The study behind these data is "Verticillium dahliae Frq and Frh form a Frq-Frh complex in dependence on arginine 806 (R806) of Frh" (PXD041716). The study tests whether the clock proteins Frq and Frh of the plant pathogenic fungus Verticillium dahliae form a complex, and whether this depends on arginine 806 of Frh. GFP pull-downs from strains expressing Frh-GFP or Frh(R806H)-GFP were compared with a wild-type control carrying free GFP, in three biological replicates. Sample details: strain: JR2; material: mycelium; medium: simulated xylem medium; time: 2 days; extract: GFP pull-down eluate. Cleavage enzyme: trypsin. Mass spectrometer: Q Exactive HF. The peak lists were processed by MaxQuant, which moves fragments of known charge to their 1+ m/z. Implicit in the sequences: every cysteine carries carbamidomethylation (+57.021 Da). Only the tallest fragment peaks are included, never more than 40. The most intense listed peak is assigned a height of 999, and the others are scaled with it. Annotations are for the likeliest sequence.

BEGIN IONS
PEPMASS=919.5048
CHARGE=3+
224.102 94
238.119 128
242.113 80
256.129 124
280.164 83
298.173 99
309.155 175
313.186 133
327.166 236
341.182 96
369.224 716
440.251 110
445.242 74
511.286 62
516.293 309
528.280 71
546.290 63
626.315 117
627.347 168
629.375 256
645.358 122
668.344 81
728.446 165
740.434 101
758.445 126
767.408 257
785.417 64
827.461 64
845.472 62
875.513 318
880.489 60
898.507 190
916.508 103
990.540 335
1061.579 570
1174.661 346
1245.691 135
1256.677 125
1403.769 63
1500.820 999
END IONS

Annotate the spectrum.
369.224 = y3 +PPR, 516.293 = y4 +F, 629.375 = y5 +I, 728.446 = y6 +V, 875.513 = y7 +F, 990.540 = y8 +D, 1061.579 = y9 +A, 1174.661 = y10 +I, 1245.691 = y11 +A, 1403.769 = y13 +GT, 1500.820 = y14 +P, 298.173 = b3 +PSI, 445.242 = b4 +F, 546.290 = b5 +T, 645.358 = b6 +V, 758.445 = b7 +L, 845.472 = b8 +S, 916.508 = b9 +A, 1256.677 = b13, 280.164 = b3-H2O, 528.280 = b5-H2O, 627.347 = b6-H2O, 740.434 = b7-H2O, 827.461 = b8-H2O, 898.507 = b9-H2O, 224.102 = int. PSG-H2O, 238.119 = int. SAP-H2O, 242.113 = int. PSG, 256.129 = int. SAP, 327.166 = int. PGTA, 341.182 = int. PSGV, 440.251 = int. PGTAI, 511.286 = int. PGTAIA

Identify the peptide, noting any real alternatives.
1. PSIFTVLSAPSGVPGTAIADFVIFPPR (0.99)

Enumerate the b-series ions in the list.
b3, b4, b5, b6, b7, b8, b9 and b13.